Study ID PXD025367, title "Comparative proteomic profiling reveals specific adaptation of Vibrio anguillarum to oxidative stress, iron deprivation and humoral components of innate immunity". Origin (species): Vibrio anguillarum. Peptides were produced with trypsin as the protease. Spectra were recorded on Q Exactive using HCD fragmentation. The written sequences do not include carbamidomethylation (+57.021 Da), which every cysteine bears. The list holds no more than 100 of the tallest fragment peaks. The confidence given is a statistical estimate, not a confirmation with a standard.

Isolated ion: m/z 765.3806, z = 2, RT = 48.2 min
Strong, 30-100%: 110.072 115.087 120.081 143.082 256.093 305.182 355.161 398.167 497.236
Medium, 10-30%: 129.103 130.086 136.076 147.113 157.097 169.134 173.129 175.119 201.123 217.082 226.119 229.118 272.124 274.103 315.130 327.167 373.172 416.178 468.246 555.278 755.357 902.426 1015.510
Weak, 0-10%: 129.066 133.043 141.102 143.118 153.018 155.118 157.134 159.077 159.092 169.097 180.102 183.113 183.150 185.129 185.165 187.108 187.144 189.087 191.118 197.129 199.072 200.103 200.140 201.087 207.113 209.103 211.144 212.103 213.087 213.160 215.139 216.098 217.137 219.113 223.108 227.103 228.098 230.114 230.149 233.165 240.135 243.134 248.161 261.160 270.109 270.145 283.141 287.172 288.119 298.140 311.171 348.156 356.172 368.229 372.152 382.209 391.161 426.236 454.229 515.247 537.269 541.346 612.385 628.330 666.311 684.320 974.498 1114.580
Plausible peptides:
#1 (carb)-VGDTVIFAESYGTK [strong, 85%]
Modified residues: carbamylation on the N-terminus
Elemental formula: C68H104N16O24
Precursor mass error: +3.7 ppm
Bonds covered: 13 of 13
Taxon: Vibrio anguillarum
Precursor neutral mass: 1528.747 Da
Residues whose order the peaks leave open: none
What each peak is: a1+ at 115.09; imm(F) at 120.08; y1-H2O+ at 129.10; y1-NH3+ at 130.09; imm(Y) at 136.08; b1+ at 143.08; y1+ at 147.11; int GT at 159.08; int TV-CO at 173.13; int TV-H2O at 183.11; int VI-CO at 185.17; int DT-CO at 189.09; int FA-CO at 191.12; int DT-H2O at 199.07; b2+ at 200.10; int AE at 201.09; int TV at 201.12; int VI at 213.16; int DT at 217.08; int FA at 219.11; y2-H2O+ at 230.15; int IF-CO at 233.17; y2+ at 248.16; int GDT-H2O at 256.09; int IF at 261.16; int AES-H2O at 270.11; int GDT at 274.10; y3-H2O+ at 287.17; int AES at 288.12; y3+ at 305.18; b3+ at 315.13; int FAE at 348.16; int GDTV at 373.17; b4-H2O+ at 398.17; b4+ at 416.18; y4+ at 468.25; b5-H2O+ at 497.24; b5+ at 515.25; y5-H2O+ at 537.27; y5+ at 555.28; b6+ at 628.33; y6-H2O+ at 666.31; y6+ at 684.32; y7+ at 755.36; y8+ at 902.43; y9+ at 1015.51; y10+ at 1114.58